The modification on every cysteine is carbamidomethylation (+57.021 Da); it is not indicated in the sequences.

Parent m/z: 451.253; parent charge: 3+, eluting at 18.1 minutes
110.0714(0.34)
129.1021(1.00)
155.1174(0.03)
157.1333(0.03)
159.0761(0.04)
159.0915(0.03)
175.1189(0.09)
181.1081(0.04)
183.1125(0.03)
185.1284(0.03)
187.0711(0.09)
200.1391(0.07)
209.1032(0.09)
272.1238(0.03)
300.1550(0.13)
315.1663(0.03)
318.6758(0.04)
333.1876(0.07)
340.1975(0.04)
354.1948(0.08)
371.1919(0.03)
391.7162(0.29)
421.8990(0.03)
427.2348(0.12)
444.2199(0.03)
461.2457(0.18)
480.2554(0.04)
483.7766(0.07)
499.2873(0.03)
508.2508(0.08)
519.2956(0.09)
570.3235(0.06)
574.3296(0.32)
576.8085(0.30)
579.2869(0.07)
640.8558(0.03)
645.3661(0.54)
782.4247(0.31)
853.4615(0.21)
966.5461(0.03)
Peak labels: 175.1189 is y1; 333.1876 is y3; 461.2457 is y4; 574.3296 is y5; 645.3661 is y6; 782.4247 is y7; 391.7162 is y7(2+); 853.4615 is y8; 427.2348 is y8(2+); 966.5461 is y9; 483.7766 is y9(2+); 519.2956 is y10(2+); 576.8085 is y11(2+); 640.8558 is y12(2+); 200.1391 is b2; 315.1663 is b3; 499.2873 is b5; 570.3235 is b6; 354.1948 is b7(2+); 444.2199 is y4-NH3; 183.1125 is b2-NH3; 157.1333 is int(AL-CO); 159.0761 is int(SA); 181.1081 is int(AH-CO); 185.1284 is int(AL); 187.0711 is int(N(deam)A); 209.1032 is int(AH); 300.1550 is int(N(deam)AL); 371.1919 is int(N(deam)ALA); 110.0714 is immonium H
Best match: AKN(deam)ALAHALQSAR (confidence 99%)
Modified residues: deamidation on N3
Chemical formula: C57H98N20O18
Calculated monoisotopic mass: 1350.7368 Da
Explained intensity: 73%
Bond coverage: 11 of 12

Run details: Sample from Homo sapiens. Sample details: material: right atrium biopsy; clinical group: mitral valve regurgitation; fraction: 8. Enzyme used for proteolysis: trypsin. Acquisition: HCD on Q Exactive.